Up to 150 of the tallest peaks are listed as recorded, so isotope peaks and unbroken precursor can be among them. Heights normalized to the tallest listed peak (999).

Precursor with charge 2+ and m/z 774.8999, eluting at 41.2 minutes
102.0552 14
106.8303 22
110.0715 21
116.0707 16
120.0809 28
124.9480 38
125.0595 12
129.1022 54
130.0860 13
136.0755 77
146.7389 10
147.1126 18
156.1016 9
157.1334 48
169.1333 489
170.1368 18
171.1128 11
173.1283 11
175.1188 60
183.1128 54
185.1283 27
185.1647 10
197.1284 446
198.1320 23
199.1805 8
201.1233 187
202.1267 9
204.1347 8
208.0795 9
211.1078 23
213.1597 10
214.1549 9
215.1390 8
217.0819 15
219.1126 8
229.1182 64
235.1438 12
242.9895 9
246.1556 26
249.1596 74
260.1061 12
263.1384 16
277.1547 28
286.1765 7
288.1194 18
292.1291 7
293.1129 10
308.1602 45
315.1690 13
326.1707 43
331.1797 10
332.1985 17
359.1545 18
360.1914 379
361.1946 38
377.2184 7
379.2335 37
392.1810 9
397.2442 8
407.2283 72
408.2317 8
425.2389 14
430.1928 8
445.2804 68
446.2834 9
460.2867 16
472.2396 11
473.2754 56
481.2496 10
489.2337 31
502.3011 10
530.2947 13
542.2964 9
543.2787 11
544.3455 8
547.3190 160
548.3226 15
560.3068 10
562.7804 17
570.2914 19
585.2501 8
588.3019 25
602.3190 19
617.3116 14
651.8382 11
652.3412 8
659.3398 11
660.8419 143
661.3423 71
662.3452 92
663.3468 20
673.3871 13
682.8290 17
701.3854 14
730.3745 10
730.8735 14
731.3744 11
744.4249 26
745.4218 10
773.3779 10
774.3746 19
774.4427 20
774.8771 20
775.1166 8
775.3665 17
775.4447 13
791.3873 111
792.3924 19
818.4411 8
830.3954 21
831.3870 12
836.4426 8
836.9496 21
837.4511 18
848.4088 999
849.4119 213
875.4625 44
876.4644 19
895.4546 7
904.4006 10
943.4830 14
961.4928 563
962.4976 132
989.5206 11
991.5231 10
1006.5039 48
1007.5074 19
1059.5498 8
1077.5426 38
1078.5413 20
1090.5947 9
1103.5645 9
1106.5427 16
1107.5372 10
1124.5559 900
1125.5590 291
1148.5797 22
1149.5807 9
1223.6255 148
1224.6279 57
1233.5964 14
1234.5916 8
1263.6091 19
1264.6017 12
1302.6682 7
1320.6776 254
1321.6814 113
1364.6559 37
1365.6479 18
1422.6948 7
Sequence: EVPVYIGEDSTIAR
Probability correct: 99%
Calculated mass: 1547.7831 Da
Matched intensity: 83%
Bond coverage: 11 of 13
Protein: Synemin (SYNM, O15061)
Precursor neutral mass: 1547.785 Da
Assignments: a1 at 102.0552; Y immonium at 136.0755; IA-CO internal at 157.1334; VP-CO internal at 169.1333; VP-CO internal isotope at 170.1368; IG internal at 171.1128; y1 at 175.1188; IA internal at 185.1283; VP internal at 197.1284; VP internal isotope at 198.1320; a2 at 201.1233; a2 isotope at 202.1267; b2-H2O at 211.1078; TI internal at 215.1390; b2 at 229.1182; VY-CO internal at 235.1438; y2 at 246.1556; YI-CO internal at 249.1596; VY internal at 263.1384; YI internal at 277.1547; TIA internal at 286.1765; b3-H2O at 308.1602; b3 at 326.1707; PVY internal at 360.1914; PVY internal isotope at 361.1946; a4 at 397.2442; b4-H2O at 407.2283; b4-H2O isotope at 408.2317; b4 at 425.2389; y4 at 460.2867; y9-H2O^2+ at 472.2396; PVYI internal at 473.2754; y9^2+ at 481.2496; y5-NH3 at 530.2947; y5 at 547.3190; y5 isotope at 548.3226; a5 at 560.3068; y10^2+ at 562.7804; b5-H2O at 570.2914; b5 at 588.3019; y12-H2O^2+ at 651.8382; y12-H2O^2+ isotope at 652.3412; PVYIGE internal at 659.3398; y12^2+ at 660.8419; y12^2+ isotope at 661.3423; y6 at 662.3452; y6 isotope at 663.3468; a6 at 673.3871; b6 at 701.3854; y7 at 791.3873; y7 isotope at 792.3924; y8-H2O at 830.3954; y8-NH3 at 831.3870; y8 at 848.4088; y8 isotope at 849.4119; y9-H2O at 943.4830; y9 at 961.4928; y9 isotope at 962.4976; y10-H2O at 1106.5427; y10-H2O isotope at 1107.5372; y10 at 1124.5559; y10 isotope at 1125.5590; y11 at 1223.6255; y11 isotope at 1224.6279; y12-H2O at 1302.6682; y12 at 1320.6776; y12 isotope at 1321.6814

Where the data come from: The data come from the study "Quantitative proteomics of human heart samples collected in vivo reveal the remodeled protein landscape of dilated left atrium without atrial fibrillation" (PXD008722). The sample material stems from Homo sapiens. Experimental condition: material: right atrium biopsy; clinical group: mitral valve regurgitation; fraction: 10. Proteolytic enzyme: trypsin. Acquisition: HCD on Q Exactive.